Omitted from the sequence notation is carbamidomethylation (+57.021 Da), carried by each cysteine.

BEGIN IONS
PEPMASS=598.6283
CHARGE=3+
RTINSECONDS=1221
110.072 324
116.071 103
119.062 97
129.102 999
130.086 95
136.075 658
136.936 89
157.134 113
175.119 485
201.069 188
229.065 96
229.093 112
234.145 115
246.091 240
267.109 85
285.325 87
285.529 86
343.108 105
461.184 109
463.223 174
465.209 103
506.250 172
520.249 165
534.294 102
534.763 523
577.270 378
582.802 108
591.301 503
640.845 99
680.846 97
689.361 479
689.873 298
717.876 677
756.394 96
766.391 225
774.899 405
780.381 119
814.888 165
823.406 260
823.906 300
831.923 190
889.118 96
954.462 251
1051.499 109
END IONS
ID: MNNGPVLGHEEEVGRR, 99%
Molecular formula: C73H120N26O25S
Calculated monoisotopic mass: 1792.8639 Da
Intensity explained: 54%
Cleavages seen: 9 of 15
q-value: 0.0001
Organism: Homo sapiens
Measured neutral mass: 1792.863 Da
Explained peaks: 175.119 (y(1)), 506.250 (y(8)++), 534.763 (y(9)++), 591.301 (y(10)++), 640.845 (y(11)++), 689.361 (y(12)++), 717.876 (y(13)++), 774.899 (y(14)++), 831.923 (y(15)++), 246.091 (b(2)), 1051.499 (y(9)-NH3), 582.802 (y(10)-NH3++), 680.846 (y(12)-NH3++), 766.391 (y(14)-NH3++), 823.406 (y(15)-NH3++), 229.065 (b(2)-NH3), 343.108 (b(3)-NH3), 229.093 (internal NN), 267.109 (internal HE), 110.072 (imm. H), 823.906 (y(15)-NH3++ isotope)

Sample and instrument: organism=Homo sapiens. Conditions of this sample: material: urine; method: Orbitrap Exploris 480, FAIMS 3 compensation voltages, 180 min gradient. Proteins were proteolysed with trypsin. Fragmented by HCD.